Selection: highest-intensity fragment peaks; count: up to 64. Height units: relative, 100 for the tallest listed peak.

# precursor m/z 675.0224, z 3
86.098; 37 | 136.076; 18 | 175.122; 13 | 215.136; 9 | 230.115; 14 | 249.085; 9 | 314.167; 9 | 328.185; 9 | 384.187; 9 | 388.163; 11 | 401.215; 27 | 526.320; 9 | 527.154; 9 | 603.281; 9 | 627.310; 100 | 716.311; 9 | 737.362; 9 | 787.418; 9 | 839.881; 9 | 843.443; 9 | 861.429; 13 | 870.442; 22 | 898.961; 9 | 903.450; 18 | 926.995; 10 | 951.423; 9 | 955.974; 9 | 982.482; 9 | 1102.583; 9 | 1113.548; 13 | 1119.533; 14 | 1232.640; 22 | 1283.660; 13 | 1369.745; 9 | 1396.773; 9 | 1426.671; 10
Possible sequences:
- (cam)-IIELAGHLDTYIPEPER, probability 70%
- something unlisted, probability 30%
Peak annotations: L/I immonium at 86.098, Y immonium at 136.076, y1 at 175.122, y3-17 at 384.187, y3 at 401.215, b4 at 526.320, y5 at 627.310, y15-18^2 at 861.429, y15^2 at 870.442, y7 at 903.450, b10-18 at 1102.583, y9 at 1119.533, y10 at 1232.640, b11 at 1283.660, b12 at 1396.773, y12 at 1426.671

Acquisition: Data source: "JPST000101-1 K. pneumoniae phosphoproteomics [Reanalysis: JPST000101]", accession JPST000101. This sample is of Klebsiella pneumoniae origin. Sample conditions: extract: phosphopeptide enrichment. Proteins were subjected to digestion with trypsin. The mass spectrometer was TripleTOF 5600.